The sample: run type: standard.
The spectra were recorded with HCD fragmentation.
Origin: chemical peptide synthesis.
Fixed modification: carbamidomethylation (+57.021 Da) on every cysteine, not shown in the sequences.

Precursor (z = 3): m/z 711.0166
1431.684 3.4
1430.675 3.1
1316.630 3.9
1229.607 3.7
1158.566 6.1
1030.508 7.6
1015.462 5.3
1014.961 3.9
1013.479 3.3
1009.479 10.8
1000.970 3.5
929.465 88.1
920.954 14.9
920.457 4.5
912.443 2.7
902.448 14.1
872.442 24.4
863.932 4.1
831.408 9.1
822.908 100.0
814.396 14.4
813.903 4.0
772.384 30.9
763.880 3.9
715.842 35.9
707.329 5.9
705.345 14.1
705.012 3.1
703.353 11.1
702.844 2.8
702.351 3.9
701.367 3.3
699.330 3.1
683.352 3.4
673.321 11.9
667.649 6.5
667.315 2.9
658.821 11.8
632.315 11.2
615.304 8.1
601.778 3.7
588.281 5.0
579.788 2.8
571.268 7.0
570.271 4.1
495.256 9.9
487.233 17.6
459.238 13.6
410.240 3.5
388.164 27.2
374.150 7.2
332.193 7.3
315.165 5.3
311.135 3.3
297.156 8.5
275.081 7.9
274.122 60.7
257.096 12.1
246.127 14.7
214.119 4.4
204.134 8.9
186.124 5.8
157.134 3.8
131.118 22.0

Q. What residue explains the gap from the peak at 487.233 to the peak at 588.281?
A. gap=101.048; residue=threonine (T); residue mass=101.048

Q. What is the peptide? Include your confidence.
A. LCNVTLNSAQQAQAHYQGK
Confidence: 99%

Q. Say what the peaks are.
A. 186.124 -> y2-H2O | 204.134 -> y2 | 214.119 -> internal NV | 246.127 -> a2 | 274.122 -> b2 | 275.081 -> internal CN | 315.165 -> y3-NH3 | 332.193 -> y3 | 374.150 -> internal CNV | 388.164 -> b3 | 459.238 -> a4 | 487.233 -> b4 | 495.256 -> y4 | 570.271 -> b5-H2O | 571.268 -> y10-NH3 2+ | 579.788 -> y10 2+ | 588.281 -> b5 | 615.304 -> y11 2+ | 632.315 -> y5 | 658.821 -> y12 2+ | 673.321 -> y18 3+ | 683.352 -> b6-H2O | 701.367 -> b6 | 703.353 -> y6 | 705.012 -> precursor-H2O 3+ | 705.345 -> precursor-NH3 3+ | 707.329 -> y13-NH3 2+ | 715.842 -> y13 2+ | 772.384 -> y14 2+ | 813.903 -> y15-H2O 2+ | 822.908 -> y15 2+ | 831.408 -> y7 | 863.932 -> y16-NH3 2+ | 872.442 -> y16 2+ | 902.448 -> b8 | 920.457 -> y17-H2O 2+ | 920.954 -> y17-NH3 2+ | 929.465 -> y17 2+ | 1000.970 -> y18-NH3 2+ | 1009.479 -> y18 2+ | 1013.479 -> y9-NH3 | 1030.508 -> y9 | 1158.566 -> y10 | 1316.630 -> y12 | 1430.675 -> y13 | 1431.684 -> y13 isotope